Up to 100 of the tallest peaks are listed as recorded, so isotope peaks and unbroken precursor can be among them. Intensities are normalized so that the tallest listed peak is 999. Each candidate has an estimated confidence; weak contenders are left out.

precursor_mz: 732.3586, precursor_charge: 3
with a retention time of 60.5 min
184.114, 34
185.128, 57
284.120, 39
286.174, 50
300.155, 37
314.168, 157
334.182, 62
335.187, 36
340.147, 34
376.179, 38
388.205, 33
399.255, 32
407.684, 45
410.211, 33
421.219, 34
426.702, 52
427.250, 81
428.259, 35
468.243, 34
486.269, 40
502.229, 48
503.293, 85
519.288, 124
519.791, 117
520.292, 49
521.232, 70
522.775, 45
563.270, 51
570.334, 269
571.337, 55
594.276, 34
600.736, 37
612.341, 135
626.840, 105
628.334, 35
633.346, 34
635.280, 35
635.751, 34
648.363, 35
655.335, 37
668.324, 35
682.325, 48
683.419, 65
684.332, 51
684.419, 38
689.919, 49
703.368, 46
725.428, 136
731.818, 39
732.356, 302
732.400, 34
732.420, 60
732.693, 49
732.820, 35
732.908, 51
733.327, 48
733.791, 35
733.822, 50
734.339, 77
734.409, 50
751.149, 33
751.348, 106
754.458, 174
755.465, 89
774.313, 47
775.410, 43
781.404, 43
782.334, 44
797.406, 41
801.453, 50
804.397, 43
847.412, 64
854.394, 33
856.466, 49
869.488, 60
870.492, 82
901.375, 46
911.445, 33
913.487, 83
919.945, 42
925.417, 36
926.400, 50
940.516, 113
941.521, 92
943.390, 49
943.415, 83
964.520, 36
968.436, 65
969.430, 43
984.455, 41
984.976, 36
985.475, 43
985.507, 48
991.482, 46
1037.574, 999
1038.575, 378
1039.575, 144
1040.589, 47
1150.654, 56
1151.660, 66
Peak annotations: 612.341 (y_5) | 725.428 (y_6 +L) | 856.466 (y_7 +M) | 913.487 (y_8 +G) | 626.840 (y_11++ +PIE) | 334.182 (b_3 +(+26.02)-VAH) | 421.219 (b_4 +S) | 682.325 (b_6 +FN) | 943.415 (b_8 +C(+57.02)T) | 968.436 (b_17++) | 991.482 (y_17-NH3++) | 732.356 (precursor+++) | 732.693 (precursor+++ iso1)
Interpretation: (+26.02)-VAHSFNC(+57.02)TPIEGMLSHQLK
Match probability: 85%
Calculated mass: 2194.0663 Da
Bond coverage: 9 of 18
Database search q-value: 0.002
Protein: Proliferation-associated protein 2G4 (PA2G4, Q9UQ80)
Position in protein: 173-191
Species: Homo sapiens
Measured neutral mass: 2194.054 Da
Residues whose order the peaks leave open: V1-H3, F5-N6, C7-T8, P9-E11, S15-Q17, L18-K19

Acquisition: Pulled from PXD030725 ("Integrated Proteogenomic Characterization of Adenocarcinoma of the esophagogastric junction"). Sample organism: Homo sapiens. Recorded for this sample: material: esophagogastric junction tissue. Proteins were subjected to digestion with trypsin. Analysis was carried out on autoflex.